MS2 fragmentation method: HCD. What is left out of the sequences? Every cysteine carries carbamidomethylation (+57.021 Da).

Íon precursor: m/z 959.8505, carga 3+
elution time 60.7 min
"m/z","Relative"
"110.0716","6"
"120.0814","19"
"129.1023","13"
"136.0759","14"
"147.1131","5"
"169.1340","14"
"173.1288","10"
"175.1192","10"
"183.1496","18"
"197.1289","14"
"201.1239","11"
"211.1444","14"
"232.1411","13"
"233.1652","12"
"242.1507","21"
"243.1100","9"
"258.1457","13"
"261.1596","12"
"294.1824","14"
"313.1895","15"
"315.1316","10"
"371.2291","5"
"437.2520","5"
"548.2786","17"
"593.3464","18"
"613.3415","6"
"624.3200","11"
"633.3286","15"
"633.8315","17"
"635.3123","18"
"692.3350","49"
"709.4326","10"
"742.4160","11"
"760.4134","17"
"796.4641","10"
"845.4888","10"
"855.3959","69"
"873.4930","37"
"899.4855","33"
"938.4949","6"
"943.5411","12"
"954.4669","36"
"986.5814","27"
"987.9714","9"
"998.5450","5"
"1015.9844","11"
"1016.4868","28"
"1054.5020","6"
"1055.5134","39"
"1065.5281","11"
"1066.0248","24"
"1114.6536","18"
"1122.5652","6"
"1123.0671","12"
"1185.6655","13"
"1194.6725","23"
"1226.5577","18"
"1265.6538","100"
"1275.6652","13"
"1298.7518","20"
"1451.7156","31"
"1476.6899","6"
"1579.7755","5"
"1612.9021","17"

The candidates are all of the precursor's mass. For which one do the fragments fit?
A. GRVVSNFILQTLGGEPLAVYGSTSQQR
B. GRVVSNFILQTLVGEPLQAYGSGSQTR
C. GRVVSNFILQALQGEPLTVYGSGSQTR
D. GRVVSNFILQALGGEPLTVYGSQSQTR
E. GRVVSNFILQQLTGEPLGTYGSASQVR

Select C (GRVVSNFILQALQGEPLTVYGSGSQTR). Matching b and y ions: 7 for A, 12 for B, 22 for C, 11 for D and 7 for E.

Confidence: 99%
Fragment assignments: Imm-F 120.08, Imm-Y 136.08, TV-CO internal 173.13, y1 175.12, PL-CO internal 183.15, TV internal 201.12, PL internal 211.14, FI-CO internal 233.17, LQ internal 242.15, FI internal 261.16, LQA internal 313.19, QGE internal 315.13, b8++ 437.25, y5 548.28, b11++ 593.35, b6 613.34, y12-H2O++ 624.32, y12++ 633.33, y12++ M+1 633.83, y6 635.31, y7 692.34, b14++ 742.42, b7 760.41, y8 855.40, b8 873.49, y9 954.47, b9 986.58, y10 1055.51, b10 1114.65, b11 1185.67, y12 1265.65, b12 1298.75, y14 1451.72, y15 1579.78, b15 1612.90